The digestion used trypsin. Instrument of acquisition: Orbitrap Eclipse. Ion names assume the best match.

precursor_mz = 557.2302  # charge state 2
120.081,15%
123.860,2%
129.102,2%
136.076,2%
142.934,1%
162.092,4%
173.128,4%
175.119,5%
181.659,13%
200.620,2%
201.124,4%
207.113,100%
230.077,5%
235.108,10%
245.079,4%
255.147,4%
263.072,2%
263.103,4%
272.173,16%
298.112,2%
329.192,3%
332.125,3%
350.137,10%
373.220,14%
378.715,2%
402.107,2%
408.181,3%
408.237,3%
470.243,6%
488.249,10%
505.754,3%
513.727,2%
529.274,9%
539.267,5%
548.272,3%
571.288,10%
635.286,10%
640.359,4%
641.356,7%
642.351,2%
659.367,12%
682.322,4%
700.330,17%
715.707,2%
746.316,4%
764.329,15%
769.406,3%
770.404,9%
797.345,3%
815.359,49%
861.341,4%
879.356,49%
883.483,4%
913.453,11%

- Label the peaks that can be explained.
  175.12 → y1 +R
272.17 → y2 +P
373.22 → y3 +T
488.25 → y4 +D
635.29 → y5 +M(+15.99)
764.33 → y6 +E
879.36 → y7 +D
235.11 → b2 +SF
350.14 → b3 +D
255.15 → y2-NH3
470.24 → y4-H2O
571.29 → y5-CH4SO
700.33 → y6-CH4SO
746.32 → y6-H2O
815.36 → y7-CH4SO
861.34 → y7-H2O
332.13 → b3-H2O
207.11 → a2
245.08 → internal DE
263.07 → internal M(+15.99)D
263.10 → internal FD
120.08 → immonium F

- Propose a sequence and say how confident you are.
  SFDEM(+15.99)DTPR, confident

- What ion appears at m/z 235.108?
  The peak at m/z 235.108 is b2: the first 2 residues (SF), charge 1+.

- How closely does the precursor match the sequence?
  The calculated m/z is 557.2295, so the error is +1.3 ppm.